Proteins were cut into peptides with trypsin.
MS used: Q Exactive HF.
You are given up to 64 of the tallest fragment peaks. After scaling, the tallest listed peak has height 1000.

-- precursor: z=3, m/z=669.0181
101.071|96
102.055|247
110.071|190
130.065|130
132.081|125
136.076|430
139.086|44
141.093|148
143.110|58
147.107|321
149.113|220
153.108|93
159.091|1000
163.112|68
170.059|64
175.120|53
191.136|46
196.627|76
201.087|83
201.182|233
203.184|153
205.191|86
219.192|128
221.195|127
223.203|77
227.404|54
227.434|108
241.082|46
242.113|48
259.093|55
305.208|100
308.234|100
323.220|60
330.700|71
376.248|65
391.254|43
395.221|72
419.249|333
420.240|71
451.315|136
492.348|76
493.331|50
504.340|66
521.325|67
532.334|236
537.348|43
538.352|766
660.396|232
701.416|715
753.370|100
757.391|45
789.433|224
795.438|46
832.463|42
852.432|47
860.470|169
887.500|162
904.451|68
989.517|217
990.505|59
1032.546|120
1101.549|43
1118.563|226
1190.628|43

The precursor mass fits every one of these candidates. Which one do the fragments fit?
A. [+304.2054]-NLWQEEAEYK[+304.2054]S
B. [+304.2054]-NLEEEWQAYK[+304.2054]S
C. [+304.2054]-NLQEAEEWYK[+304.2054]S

C: [+304.2054]-NLQEAEEWYK[+304.2054]S.

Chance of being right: 0.99
Annotated peaks: imm. Q = 101.071; imm. E = 102.055; imm. Y = 136.076; imm. W = 159.091; internal-EA = 201.087; internal-EE-H2O = 241.082; internal-EE = 259.093; a(1) = 391.254; b(1) = 419.249; a(2) = 504.340; y(2)-NH3 = 521.325; b(2) = 532.334; y(2) = 538.352; b(3) = 660.396; y(3) = 701.416; b(4) = 789.433; b(5) = 860.470; y(4) = 887.500; b(6) = 989.517; b(7)-NH3 = 1101.549; b(7) = 1118.563